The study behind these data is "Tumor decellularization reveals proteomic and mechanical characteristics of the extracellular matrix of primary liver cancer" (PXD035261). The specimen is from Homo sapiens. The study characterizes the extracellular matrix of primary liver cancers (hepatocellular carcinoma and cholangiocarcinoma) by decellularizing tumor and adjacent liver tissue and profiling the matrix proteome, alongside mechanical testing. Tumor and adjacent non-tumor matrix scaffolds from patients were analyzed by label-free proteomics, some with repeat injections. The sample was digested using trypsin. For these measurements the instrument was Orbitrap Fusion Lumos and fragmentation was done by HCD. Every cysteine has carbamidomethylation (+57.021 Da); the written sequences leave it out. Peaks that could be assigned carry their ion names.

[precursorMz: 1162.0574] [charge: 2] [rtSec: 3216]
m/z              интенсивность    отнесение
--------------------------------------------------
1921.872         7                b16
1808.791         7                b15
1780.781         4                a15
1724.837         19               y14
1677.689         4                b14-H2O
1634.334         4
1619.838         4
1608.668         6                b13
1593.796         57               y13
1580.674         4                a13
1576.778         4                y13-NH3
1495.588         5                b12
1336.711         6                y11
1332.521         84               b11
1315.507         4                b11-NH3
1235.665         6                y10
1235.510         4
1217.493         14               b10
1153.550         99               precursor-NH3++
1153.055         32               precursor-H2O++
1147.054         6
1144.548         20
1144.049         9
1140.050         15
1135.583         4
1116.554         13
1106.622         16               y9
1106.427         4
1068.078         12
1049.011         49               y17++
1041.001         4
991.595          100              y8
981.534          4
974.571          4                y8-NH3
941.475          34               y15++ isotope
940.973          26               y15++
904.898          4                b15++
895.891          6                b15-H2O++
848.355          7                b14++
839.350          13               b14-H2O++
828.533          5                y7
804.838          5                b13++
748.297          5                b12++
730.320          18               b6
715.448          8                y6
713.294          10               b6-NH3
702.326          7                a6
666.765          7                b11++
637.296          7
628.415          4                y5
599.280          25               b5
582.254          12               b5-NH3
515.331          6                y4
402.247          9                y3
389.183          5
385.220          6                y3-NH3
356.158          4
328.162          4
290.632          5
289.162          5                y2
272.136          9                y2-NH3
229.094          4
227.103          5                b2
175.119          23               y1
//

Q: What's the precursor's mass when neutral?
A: 2322.100 Da, which is the difference m/z − 1.00728 multiplied by 2.

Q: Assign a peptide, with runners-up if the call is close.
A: PESERMPCTEDYLSLILNR - firm